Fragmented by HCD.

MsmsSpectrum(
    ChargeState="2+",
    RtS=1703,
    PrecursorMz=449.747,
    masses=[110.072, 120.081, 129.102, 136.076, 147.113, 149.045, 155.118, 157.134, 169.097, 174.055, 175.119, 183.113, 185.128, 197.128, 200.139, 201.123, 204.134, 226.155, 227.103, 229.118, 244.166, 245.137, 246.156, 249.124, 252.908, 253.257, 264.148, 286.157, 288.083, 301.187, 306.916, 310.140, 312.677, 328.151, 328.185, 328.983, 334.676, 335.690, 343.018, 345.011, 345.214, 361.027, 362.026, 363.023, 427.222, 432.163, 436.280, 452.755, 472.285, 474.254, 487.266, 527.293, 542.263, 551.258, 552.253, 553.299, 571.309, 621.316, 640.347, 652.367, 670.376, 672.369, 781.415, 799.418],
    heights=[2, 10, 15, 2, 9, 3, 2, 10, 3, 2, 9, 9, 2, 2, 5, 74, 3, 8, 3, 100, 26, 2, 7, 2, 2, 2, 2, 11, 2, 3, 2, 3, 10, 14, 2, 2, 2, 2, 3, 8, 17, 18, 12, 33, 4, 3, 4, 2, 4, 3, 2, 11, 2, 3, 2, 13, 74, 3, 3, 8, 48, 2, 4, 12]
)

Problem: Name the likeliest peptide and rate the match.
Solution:
#1 VEVPETPK, high

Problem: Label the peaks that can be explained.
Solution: 229.12 is b2 | 201.12 is a2 | 571.31 is y5 | 670.38 is y6 | 244.17 is y2 | 345.21 is y3 | 129.10 is y1-H2O | 328.15 is internal-PET | 553.30 is y5-H2O | 799.42 is y7 | 286.16 is y5²⁺ | 147.11 is y1 | 652.37 is y6-H2O | 226.16 is y2-H2O | 781.42 is y7-H2O | 427.22 is internal-VPET | 310.14 is internal-PET-H2O | 474.25 is y4 | 227.10 is internal-PE | 335.69 is y6²⁺ | 328.19 is b3 | 197.13 is internal-VP

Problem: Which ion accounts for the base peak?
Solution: m/z 229.118 is labelled b2, which refers to the first 2 residues (VE), charge 1+.

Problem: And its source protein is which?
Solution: Melanoma-associated antigen D2 (MAGED2, Q9UNF1), residues 37 to 44.